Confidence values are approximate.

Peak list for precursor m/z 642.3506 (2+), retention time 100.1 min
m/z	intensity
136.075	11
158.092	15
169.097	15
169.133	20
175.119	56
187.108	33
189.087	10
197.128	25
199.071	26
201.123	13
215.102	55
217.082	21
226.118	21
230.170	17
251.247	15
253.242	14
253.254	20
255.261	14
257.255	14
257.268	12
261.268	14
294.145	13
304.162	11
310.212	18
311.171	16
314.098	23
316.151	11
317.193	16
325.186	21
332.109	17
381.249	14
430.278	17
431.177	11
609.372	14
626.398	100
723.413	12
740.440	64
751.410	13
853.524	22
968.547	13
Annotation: 626.40 (y6) | 740.44 (y7) | 175.12 (y1) | 215.10 (b2) | 187.11 (a2) | 199.07 (int(DT-H2O)) | 197.13 (int(PV)) | 314.10 (int(DTD-H2O)) | 853.52 (y8) | 217.08 (int(DT)) | 325.19 (int(INP)) | 169.13 (int(PV-CO)) | 310.21 (int(PVL)) | 332.11 (int(DTD)) | 430.28 (y4) | 317.19 (y3) | 311.17 (int(NPV)) | 158.09 (y1-NH3) | 609.37 (y6-NH3) | 381.25 (int(PVLA)) | 968.55 (y9) | 723.41 (y7-NH3) | 431.18 (b4) | 316.15 (b3) | 189.09 (int(DT-CO))
Suggested sequence: VDTDINPVLAAR - secure
Modified residues: none
Formula: C55H94N16O19
Calculated mass: 1282.6881 Da
Cleavages seen: 8 of 11
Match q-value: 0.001
From protein: Thioredoxin domain-containing protein (MGAL_10B017971, A0A8B6D231)
Residues: 192-203
Species: Mytilus galloprovincialis
Stretches of unproven order: V1-D2, P7-V8

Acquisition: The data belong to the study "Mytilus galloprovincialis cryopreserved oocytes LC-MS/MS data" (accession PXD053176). Taxonomy: Mytilus galloprovincialis. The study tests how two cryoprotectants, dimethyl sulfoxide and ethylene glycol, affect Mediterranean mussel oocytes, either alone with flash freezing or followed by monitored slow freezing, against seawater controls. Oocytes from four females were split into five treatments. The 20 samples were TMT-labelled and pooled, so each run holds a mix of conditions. Proteins were cut into peptides with trypsin. Spectrometer: LTQ Orbitrap Elite.